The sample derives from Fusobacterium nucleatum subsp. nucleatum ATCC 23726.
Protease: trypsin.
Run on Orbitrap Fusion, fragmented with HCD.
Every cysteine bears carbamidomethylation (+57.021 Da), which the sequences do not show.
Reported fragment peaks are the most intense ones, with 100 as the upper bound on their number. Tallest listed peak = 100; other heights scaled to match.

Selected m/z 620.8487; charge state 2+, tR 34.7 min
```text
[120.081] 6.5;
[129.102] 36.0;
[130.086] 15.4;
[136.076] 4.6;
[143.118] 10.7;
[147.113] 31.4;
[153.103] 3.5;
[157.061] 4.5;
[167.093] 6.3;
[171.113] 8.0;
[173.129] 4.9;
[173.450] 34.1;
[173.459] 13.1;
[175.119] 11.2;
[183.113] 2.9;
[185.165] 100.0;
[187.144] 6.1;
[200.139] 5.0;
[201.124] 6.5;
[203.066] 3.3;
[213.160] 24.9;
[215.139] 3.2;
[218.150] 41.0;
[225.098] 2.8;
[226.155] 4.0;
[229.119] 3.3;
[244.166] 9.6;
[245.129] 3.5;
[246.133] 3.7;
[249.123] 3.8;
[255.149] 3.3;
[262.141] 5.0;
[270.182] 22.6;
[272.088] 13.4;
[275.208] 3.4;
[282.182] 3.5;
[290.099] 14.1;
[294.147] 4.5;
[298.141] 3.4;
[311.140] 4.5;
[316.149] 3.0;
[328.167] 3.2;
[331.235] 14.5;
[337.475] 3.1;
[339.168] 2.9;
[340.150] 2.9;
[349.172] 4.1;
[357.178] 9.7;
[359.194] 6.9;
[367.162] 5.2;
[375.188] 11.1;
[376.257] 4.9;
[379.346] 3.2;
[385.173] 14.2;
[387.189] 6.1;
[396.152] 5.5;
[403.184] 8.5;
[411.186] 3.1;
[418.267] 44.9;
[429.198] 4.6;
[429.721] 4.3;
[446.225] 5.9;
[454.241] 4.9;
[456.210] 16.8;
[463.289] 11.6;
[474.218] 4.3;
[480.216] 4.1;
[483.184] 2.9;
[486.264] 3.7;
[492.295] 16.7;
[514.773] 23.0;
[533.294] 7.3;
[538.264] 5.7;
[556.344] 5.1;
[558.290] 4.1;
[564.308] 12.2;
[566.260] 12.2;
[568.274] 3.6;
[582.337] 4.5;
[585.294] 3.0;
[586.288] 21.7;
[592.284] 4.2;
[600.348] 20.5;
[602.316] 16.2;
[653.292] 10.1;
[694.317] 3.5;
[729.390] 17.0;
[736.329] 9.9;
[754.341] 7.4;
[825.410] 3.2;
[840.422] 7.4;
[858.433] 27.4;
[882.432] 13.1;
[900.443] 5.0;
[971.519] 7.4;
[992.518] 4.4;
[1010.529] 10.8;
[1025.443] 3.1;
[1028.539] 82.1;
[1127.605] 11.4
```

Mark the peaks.
- y1+ +K, 147.113
- y2+ +K, 275.208
- y3+ +T, 376.257
- y4+ +S, 463.289
- y5+ +H, 600.348
- y6+ +E, 729.390
- y7+ +E, 858.433
- y7++, 429.721
- y8+ +L, 971.519
- y8++, 486.264
- y9+ +G, 1028.539
- y9++, 514.773
- y10+ +V, 1127.605
- y10++, 564.308
- b2+ +LV, 213.160
- b3+ +G, 270.182
- y1-H2O+, 129.102
- y1-NH3+, 130.086
- y5-H2O+, 582.337
- y7-H2O+, 840.422
- y9-H2O+, 1010.529
- a2+, 185.165
- internal GL-CO, 143.118
- internal GL, 171.113
- internal HS, 225.098
- internal EEH, 396.152
- internal GLEE, 429.198
- internal HSTK, 454.241
- internal EEHS, 483.184

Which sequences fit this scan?
LVGLEEHSTKK, high, 99%

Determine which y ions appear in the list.
y1, y2, y3, y4, y5, y6, y7, y8, y9 and y10.

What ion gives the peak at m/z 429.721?
The peak at m/z 429.721 is y7++: the last 7 residues (EEHSTKK), charge 2+.